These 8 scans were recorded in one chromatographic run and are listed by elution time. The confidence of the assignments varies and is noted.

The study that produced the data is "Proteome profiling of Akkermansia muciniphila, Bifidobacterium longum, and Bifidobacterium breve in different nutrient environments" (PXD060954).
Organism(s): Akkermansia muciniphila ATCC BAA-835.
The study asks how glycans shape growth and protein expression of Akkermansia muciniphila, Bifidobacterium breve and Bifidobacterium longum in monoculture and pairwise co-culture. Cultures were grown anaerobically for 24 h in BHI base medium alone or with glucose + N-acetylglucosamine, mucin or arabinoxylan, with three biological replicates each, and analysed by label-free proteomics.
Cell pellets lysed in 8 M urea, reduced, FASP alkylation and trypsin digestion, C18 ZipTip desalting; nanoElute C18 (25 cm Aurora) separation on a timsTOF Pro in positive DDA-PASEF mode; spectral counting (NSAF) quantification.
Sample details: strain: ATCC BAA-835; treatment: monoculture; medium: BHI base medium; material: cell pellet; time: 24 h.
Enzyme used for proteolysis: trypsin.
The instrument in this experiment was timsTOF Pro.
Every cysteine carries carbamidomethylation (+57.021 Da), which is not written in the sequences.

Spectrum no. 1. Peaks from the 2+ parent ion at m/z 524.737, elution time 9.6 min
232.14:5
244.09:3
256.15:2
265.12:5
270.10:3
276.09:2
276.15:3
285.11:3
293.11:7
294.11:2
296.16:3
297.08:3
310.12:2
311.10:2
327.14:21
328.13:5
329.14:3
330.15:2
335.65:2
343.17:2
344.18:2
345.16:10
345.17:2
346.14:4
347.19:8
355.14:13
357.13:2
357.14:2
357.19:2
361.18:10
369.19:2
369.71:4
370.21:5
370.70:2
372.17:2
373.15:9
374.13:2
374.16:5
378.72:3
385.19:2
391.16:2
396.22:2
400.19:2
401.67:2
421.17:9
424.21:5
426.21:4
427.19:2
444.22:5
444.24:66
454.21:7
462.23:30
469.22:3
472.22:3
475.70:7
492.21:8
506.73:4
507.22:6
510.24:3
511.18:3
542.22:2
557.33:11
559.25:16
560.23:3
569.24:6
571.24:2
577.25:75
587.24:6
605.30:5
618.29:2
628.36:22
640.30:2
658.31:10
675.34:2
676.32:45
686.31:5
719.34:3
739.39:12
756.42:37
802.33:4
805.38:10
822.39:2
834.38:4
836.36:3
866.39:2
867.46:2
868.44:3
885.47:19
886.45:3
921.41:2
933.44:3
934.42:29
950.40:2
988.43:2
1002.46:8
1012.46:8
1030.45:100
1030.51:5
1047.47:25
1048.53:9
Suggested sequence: N[-17.0265]QFVDTEGR
Reliability: likely
Next best: NQ[-17.0265]FVDTEGR [long shot]
Identified fragments (first sequence):
mz,ion
577.25,y5
676.32,y6
462.23,y4
934.42,y8-NH3
559.25,y5-H2O
355.14,b3-H2O
345.16,a3
361.18,y3
805.38,y7-H2O
658.31,y6-H2O
373.15,b3
454.21,b4-H2O
587.24,b5
569.24,b5-H2O
232.14,y2
444.22,y4-H2O
472.22,b4
933.44,y8-H2O
560.23,y5-NH3
330.15,y6-NH3++
343.17,y3-H2O

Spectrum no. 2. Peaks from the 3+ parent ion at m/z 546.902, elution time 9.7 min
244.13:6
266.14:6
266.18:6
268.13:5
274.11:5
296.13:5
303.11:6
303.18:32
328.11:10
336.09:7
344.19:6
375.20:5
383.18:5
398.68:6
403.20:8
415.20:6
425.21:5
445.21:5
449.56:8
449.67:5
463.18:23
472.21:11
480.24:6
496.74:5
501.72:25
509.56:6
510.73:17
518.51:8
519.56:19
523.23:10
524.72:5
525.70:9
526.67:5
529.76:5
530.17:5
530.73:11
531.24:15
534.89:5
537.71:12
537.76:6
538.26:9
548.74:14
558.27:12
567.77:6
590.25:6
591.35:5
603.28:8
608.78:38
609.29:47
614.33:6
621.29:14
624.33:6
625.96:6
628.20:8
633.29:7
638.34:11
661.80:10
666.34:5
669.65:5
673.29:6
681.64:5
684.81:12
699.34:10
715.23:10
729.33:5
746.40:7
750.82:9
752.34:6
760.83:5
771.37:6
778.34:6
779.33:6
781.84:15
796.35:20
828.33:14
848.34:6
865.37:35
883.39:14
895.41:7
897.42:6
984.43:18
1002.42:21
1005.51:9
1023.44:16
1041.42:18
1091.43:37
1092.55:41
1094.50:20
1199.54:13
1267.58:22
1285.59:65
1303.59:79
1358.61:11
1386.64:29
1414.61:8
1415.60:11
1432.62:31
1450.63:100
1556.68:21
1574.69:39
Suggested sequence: no peptide assigned

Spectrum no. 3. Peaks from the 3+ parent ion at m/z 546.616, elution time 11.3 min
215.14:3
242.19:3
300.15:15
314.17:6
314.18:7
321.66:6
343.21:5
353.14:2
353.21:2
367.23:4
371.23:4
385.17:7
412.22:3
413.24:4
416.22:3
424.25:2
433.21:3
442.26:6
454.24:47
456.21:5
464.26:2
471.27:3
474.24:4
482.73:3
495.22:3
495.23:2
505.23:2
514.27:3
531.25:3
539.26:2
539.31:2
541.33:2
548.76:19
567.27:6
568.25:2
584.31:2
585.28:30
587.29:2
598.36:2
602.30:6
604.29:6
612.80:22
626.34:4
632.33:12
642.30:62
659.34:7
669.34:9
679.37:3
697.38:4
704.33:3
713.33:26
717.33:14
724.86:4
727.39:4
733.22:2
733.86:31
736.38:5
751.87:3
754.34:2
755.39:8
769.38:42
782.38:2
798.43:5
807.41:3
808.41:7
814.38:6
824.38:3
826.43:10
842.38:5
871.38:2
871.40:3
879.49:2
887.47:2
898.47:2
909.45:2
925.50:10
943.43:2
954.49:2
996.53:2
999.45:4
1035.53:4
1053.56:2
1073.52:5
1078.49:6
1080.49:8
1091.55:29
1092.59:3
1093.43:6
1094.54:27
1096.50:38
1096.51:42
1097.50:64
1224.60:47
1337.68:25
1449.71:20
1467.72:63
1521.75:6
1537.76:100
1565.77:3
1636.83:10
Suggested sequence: VAELKPGTEAGMQ[-17.0265]APR
Reliability: likely
Identified fragments:
mz,ion
1097.50,y11
1467.72,y14
642.30,y6
454.24,y4
585.28,y5
713.33,y7
1449.71,y14-H2O
300.15,b3
925.50,b9
385.17,internal-PGTE
321.66,y6++
1521.75,y15-NH3
314.17,internal-AEL
442.26,internal-AELK
604.29,y12-H2O++
456.21,internal-PGTEA
842.38,y8
343.21,y3
413.24,b4
371.23,internal-ELK
1035.53,b11-H2O
824.38,y8-H2O
943.43,y9
996.53,b10
1053.56,b11
541.33,b5
568.25,y5-NH3

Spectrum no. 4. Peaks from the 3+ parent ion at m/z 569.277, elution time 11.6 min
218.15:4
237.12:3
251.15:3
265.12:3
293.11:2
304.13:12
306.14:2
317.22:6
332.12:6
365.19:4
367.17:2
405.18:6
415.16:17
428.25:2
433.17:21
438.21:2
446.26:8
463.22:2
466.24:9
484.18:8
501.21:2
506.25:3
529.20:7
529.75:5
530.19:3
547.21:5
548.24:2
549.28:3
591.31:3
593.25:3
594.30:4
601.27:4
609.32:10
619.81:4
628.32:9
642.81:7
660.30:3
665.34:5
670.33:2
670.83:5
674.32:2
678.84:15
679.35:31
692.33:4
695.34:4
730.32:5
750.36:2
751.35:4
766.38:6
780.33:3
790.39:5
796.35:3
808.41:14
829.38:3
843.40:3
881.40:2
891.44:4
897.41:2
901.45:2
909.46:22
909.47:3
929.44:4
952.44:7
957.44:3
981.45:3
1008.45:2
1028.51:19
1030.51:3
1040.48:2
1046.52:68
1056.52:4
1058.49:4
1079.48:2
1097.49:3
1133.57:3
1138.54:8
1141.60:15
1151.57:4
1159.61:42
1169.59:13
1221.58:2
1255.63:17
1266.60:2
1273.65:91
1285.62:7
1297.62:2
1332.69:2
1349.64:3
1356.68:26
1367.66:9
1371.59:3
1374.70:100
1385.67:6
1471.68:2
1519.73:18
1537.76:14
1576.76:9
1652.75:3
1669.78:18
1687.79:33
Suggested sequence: no peptide assigned

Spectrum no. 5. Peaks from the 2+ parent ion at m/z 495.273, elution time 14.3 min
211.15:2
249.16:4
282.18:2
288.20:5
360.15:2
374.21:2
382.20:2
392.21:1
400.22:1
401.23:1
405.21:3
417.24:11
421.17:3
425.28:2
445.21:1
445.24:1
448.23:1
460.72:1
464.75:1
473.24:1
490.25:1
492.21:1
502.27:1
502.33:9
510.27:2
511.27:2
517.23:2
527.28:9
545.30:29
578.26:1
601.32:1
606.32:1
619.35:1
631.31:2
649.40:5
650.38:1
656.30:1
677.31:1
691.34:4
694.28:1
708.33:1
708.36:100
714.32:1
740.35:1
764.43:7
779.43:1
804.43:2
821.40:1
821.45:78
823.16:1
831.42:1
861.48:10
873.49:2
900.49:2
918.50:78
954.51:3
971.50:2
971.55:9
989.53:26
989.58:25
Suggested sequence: APLYQELR
Reliability: near certain
Formula: C45H72N12O13; Calculated mass: 988.5342 Da; Cleavage: one end was not made by the enzyme
Identified fragments:
mz,ion
708.36,y5
918.50,y7
821.45,y6
545.30,y4
989.53,p
417.24,y3
288.20,y2
691.34,y5-NH3
405.21,internal-LYQ
421.17,internal-YQE
631.31,internal-PLYQE
282.18,b3
374.21,internal-PLY
900.49,y7-H2O
445.24,b4

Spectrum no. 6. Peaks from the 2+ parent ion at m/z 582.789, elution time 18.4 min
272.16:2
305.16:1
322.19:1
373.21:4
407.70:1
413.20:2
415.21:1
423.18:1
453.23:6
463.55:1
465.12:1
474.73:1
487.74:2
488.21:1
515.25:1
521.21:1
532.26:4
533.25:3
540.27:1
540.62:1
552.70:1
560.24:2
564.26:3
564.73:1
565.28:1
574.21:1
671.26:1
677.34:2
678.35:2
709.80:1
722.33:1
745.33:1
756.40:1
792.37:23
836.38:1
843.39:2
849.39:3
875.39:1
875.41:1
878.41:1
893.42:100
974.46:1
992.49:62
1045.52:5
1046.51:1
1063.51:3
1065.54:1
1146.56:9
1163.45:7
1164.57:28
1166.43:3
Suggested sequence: TAVTDIE[-18.0106]MFR
Reliability: likely
Next best: TAVTD[-18.0106]IEMFR [long shot]
Identified fragments (first sequence):
mz,ion
893.42,y7
992.49,y8
1164.57,p
792.37,y6
453.23,y3
1045.52,y9-H2O
373.21,b4
532.26,y9++
1063.51,y9
564.26,y4
272.16,b3
487.74,y8-H2O++
843.39,b8
677.34,y5
305.16,y2-NH3
974.46,y8-H2O
875.41,y7-H2O
322.19,y2

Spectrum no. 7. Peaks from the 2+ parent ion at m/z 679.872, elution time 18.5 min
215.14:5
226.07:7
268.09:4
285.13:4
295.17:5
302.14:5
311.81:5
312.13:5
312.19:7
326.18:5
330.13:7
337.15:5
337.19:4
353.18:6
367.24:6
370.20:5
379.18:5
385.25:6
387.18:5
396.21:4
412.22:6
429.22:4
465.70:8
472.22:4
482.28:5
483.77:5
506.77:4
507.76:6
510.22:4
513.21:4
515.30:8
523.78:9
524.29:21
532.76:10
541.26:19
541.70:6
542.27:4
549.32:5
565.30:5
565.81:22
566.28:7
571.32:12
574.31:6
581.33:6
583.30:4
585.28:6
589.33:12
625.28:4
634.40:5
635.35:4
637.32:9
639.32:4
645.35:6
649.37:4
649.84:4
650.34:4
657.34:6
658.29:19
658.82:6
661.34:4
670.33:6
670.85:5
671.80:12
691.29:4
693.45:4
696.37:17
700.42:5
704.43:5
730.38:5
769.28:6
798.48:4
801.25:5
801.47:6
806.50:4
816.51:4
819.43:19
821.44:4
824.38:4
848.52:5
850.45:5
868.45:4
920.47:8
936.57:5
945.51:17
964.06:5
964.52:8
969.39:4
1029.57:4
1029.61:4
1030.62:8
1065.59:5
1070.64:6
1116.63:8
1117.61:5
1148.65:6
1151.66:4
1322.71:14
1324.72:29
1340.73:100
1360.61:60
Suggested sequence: QNSPLRPGITLY
Reliability: near certain
Formula: C61H99N17O18; Calculated mass: 1357.7354 Da; Cleavage: one end was not made by the enzyme
Identified fragments:
mz,ion
696.37,b6
945.51,b9-H2O
589.33,b11++
523.78,b10-H2O++
1116.63,y10
515.30,y9++
645.35,y6-H2O
801.47,y7-H2O
312.13,b3-H2O
302.14,a3
295.17,y2
850.45,b8
1029.61,y9
396.21,y3

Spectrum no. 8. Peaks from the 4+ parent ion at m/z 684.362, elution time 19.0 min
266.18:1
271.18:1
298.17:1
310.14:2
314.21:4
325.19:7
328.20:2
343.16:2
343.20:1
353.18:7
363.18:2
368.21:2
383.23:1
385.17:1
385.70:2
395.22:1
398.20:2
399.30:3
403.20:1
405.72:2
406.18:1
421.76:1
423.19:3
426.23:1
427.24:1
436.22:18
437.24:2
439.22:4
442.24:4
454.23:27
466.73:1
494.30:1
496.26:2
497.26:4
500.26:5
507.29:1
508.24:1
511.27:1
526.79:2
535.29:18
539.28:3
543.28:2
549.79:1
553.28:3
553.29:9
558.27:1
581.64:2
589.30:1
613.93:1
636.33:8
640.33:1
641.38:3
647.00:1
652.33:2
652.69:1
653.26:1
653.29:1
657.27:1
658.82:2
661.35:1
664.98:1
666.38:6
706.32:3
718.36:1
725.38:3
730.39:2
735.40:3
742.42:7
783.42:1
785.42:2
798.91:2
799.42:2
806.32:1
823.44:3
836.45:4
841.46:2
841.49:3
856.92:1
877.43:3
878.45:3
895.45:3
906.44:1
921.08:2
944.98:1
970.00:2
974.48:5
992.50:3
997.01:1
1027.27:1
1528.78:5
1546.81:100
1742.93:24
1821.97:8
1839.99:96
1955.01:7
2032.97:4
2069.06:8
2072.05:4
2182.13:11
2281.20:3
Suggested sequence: [-18.0106]-EAGLTVLNDPPVPGAHNTQVTFLHPK
Reliability: likely
Identified fragments:
mz,ion
1546.81,y14
1839.99,y17
454.23,b5
1742.93,y16
535.29,b6-H2O
436.22,b5-H2O
2182.13,y20
553.29,b6
2069.06,y19
1821.97,y17-H2O
742.42,y6
325.19,a4
353.18,b4
1955.01,y18
666.38,b7
974.48,b10-H2O
1528.78,y14-H2O
314.21,internal-LTV
2281.20,y21
823.44,y15++
725.38,y13++
895.45,b9
641.38,y5
992.50,b10
841.49,y7
877.43,b9-H2O
363.18,internal-PGAH
343.16,internal-LND
310.14,internal-DPP
581.64,y16+++
652.33,y18+++
526.79,y9-H2O++
661.35,y11++
997.01,b20++
494.30,y4
343.20,internal-AGLT
426.23,a5